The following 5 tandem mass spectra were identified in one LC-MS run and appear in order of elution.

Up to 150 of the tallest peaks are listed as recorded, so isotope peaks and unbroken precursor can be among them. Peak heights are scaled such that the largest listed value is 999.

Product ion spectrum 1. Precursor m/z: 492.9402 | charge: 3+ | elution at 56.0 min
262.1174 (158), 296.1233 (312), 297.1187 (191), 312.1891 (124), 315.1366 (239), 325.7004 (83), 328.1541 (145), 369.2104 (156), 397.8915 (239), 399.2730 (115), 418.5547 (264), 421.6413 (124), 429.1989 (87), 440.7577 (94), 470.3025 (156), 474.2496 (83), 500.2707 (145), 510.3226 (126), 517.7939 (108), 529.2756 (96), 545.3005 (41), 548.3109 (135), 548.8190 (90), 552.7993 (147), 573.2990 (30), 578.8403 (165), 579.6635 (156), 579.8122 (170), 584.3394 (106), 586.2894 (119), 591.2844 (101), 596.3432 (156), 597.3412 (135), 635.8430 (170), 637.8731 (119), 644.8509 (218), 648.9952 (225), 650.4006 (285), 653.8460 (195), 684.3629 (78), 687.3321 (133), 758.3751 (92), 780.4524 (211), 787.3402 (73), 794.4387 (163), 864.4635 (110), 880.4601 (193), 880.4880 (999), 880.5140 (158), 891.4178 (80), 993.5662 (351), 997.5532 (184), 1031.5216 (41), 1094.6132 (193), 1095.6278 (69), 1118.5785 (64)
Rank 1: GIDPTITEYALKR
Estimated probability: 0.99
Calculated monoisotopic mass: 1475.7984 Da
Precursor error: +0.3 ppm
Species: Flavobacterium johnsoniae
Interpreted peaks: 650.40 y5, 325.70 y5++, 880.49 y7, 993.57 y8, 1094.61 y9, 596.34 y10++, 397.89 y10+++, 653.85 y11++, 399.27 y3-NH3, 470.30 y4-NH3, 644.85 y11-H2O++, 312.19 int. PTI

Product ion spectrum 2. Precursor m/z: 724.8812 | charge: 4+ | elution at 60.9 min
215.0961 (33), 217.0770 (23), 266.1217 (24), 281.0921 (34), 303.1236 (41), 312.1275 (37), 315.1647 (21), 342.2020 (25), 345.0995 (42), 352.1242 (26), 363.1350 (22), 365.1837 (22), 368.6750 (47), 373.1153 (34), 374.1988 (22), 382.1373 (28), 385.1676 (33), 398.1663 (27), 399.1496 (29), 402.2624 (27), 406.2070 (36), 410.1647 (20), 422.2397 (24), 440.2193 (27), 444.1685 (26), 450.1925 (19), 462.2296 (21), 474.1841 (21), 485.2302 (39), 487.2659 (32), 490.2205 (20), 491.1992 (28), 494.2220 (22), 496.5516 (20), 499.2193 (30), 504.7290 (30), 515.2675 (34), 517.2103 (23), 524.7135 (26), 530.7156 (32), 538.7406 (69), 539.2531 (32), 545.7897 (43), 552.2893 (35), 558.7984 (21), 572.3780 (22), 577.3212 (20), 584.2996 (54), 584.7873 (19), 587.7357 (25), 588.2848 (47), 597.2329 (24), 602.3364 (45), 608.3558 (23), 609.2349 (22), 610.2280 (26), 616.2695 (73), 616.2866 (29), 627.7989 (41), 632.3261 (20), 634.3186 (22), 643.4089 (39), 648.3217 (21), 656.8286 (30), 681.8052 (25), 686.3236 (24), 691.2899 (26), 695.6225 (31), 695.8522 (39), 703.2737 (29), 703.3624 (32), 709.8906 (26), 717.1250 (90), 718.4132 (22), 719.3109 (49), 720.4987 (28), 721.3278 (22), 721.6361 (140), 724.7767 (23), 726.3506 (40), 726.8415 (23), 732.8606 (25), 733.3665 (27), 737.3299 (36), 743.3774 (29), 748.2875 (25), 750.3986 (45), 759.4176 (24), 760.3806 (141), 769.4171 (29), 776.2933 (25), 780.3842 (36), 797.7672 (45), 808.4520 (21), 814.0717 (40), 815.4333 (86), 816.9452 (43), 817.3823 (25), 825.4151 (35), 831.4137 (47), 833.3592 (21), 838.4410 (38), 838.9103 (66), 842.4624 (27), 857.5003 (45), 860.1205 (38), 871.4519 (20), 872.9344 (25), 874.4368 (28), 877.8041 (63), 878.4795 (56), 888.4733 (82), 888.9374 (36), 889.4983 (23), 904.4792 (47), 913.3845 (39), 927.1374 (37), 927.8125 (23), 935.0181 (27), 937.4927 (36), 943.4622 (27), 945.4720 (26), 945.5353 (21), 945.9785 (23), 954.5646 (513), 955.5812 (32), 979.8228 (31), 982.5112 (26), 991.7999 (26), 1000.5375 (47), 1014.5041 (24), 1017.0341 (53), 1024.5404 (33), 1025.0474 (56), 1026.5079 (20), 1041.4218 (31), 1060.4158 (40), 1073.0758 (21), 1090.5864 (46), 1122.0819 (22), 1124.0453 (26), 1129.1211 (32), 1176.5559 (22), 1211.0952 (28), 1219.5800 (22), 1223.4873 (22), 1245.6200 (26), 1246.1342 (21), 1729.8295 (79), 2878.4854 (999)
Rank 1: QHNQDLINSSKDLTVLTTKGAENLEK
Estimated probability: 0.90
Calculated monoisotopic mass: 2895.4938 Da
Precursor error: +0.7 ppm
Interpreted peaks: 632.33 y5, 703.36 y6, 760.38 y7, 888.47 y8, 1090.59 y10, 545.79 y10++, 602.34 y11++, 1024.54 y19++, 877.80 y24+++, 266.12 b2, 312.13 b5++, 368.68 b6++, 686.32 y6-NH3, 871.45 y8-NH3, 1129.12 y21-NH3++, 363.14 b3-NH3, 490.22 b4-H2O, 491.20 b4-NH3, 303.12 b5-H2O++, 719.31 b6-NH3, 831.41 b7-H2O, 945.47 b8-H2O, 838.91 b15-NH3++, 1245.62 b23-H2O++, 1025.05 y19++ isotope

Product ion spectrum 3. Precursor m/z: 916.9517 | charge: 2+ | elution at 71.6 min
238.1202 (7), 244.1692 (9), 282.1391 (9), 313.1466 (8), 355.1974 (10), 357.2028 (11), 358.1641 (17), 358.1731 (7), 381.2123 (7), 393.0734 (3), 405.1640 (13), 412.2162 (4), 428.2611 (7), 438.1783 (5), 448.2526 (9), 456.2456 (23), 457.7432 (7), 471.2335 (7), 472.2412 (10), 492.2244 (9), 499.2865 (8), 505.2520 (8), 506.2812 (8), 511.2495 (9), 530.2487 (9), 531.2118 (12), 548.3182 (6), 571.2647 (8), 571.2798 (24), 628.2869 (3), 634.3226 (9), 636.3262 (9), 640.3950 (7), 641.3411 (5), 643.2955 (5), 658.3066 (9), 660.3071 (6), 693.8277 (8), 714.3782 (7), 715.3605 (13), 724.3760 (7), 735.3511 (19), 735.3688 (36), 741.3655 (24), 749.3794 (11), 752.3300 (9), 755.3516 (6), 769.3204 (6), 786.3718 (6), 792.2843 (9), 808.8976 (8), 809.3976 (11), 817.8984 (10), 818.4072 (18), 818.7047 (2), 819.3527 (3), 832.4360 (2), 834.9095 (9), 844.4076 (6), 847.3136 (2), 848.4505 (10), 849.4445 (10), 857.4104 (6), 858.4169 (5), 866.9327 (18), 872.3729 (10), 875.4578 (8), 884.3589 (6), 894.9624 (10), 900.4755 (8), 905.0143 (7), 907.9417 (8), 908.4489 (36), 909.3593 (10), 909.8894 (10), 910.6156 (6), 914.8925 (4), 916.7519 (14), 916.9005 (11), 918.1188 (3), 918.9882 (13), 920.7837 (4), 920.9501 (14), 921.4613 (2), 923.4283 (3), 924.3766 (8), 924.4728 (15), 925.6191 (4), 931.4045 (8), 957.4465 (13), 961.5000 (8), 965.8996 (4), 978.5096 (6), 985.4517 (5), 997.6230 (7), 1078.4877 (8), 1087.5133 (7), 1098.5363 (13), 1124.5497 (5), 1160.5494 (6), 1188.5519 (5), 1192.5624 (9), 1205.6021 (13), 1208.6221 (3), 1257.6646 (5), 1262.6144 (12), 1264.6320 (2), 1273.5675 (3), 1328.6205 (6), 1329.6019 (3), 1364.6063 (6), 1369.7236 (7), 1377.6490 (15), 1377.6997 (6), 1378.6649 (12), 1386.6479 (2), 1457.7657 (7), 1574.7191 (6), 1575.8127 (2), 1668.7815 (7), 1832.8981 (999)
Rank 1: TPTGVDGLDEITEGGFPK
Estimated probability: 0.90
Calculated monoisotopic mass: 1831.8840 Da
Precursor error: +2.7 ppm
Species: Flavobacterium johnsoniae
Interpreted peaks: 244.17 y2, 448.25 y4, 634.32 y6, 735.37 y7, 848.45 y8, 1205.60 y11, 1262.61 y12, 1377.65 y13, 817.90 y16++, 456.25 b5, 571.28 b6, 628.29 b7, 741.37 b8, 985.45 b10, 1098.54 b11, 1328.62 b13, 808.90 y16-H2O++, 809.40 y16-NH3++, 857.41 y17-H2O++, 282.14 b3-H2O, 1668.78 b17-H2O, 957.45 a10, 907.94 precursor-H2O++, 908.45 precursor-NH3++, 1832.90 precursor, 818.41 y16++ isotope

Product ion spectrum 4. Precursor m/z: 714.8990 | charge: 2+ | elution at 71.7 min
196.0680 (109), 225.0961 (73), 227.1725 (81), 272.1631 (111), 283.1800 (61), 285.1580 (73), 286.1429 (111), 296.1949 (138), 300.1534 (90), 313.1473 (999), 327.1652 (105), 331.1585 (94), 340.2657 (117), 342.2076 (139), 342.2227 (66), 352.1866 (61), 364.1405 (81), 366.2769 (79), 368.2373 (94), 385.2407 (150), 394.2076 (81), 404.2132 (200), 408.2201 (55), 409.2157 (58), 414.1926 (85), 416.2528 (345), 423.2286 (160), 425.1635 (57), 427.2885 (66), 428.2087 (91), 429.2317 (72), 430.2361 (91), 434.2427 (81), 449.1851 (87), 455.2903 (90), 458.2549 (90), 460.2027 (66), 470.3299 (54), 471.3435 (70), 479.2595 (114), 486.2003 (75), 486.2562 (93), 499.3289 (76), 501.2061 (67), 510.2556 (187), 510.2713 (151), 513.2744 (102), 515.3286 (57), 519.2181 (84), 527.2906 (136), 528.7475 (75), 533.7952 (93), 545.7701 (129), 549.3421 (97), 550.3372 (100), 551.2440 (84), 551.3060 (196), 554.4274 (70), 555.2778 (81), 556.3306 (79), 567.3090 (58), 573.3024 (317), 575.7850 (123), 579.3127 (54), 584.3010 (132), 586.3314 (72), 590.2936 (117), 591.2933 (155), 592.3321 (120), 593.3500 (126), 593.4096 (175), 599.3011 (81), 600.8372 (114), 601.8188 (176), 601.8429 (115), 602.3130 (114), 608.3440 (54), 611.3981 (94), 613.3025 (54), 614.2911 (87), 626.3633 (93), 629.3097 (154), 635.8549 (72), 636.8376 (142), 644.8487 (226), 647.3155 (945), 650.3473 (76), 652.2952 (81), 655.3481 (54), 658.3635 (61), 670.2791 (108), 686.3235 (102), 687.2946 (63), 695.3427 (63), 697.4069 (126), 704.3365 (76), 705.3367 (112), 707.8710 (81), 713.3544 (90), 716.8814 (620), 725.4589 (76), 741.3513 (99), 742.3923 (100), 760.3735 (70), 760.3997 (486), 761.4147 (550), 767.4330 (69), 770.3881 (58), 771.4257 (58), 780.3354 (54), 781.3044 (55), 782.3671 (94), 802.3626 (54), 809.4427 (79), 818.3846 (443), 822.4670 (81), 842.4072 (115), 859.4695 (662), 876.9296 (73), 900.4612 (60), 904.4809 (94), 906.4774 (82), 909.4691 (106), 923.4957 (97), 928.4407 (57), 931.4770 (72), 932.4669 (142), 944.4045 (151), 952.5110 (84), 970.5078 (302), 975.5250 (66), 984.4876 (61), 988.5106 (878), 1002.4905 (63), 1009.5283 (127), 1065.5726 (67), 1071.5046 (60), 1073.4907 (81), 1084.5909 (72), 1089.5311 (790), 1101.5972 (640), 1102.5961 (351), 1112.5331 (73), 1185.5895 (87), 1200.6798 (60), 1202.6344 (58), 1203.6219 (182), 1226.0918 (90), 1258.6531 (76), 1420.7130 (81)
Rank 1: LLLSAINNWEQK
Estimated probability: 0.90
Calculated monoisotopic mass: 1427.7773 Da
Precursor error: +4.3 ppm
Species: Flavobacterium johnsoniae
Interpreted peaks: 404.21 y3, 590.29 y4, 704.34 y5, 818.38 y6, 931.48 y7, 1002.49 y8, 1089.53 y9, 1202.63 y10, 601.82 y10++, 658.36 y11++, 227.17 b2, 340.27 b3, 427.29 b4, 725.46 b7, 686.32 y5-H2O, 984.49 y8-H2O, 1071.50 y9-H2O, 1185.59 y10-NH3, 593.41 b6-H2O, 822.47 b8-NH3

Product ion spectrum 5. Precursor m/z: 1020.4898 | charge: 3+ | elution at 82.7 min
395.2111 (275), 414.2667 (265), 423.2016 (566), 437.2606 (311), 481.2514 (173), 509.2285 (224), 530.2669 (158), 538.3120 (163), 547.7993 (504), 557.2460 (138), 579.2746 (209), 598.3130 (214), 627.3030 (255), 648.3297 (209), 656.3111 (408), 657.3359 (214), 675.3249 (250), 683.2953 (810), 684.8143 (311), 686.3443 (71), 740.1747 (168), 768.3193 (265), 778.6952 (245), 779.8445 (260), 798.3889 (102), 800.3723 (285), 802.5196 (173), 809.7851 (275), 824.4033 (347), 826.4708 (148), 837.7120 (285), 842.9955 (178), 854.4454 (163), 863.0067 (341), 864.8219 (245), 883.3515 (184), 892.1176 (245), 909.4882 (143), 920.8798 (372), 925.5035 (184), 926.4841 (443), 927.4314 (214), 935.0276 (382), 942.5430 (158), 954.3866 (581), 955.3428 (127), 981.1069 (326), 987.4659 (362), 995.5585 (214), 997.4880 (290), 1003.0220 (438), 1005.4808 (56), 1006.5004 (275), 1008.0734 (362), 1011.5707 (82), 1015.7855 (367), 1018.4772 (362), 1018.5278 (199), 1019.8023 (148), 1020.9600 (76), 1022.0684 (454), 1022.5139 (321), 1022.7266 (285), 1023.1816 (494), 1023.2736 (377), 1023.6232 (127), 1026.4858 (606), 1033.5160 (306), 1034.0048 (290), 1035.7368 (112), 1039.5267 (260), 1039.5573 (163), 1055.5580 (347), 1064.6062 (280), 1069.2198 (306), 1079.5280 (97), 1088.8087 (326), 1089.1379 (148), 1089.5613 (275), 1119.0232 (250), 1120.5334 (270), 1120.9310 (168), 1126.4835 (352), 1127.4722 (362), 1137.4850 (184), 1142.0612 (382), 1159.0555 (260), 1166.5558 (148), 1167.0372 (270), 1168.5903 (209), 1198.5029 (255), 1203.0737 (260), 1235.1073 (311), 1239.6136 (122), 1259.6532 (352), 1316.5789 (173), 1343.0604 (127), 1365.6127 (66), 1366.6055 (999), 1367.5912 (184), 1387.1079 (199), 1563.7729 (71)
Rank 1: VFDFFPAPGQFINTLPAATAADTDETM(ox)R
Estimated probability: 0.90
Calculated monoisotopic mass: 3058.4382 Da
Precursor error: +3.0 ppm
Species: Flavobacterium johnsoniae
Interpreted peaks: 423.20 y3, 768.32 y6, 883.35 y7, 954.39 y8, 1126.48 y10, 1365.61 y13, 683.30 y13++, 987.47 y27+++, 656.31 b5, 824.40 b7, 1563.77 b14-H2O

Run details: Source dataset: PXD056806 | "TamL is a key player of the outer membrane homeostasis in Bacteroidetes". Sampled organism(s): Flavobacterium johnsoniae. Sample conditions: medium: CYE medium. Peptides were produced with trypsin as the protease. The mass spectrometer was timsTOF Pro.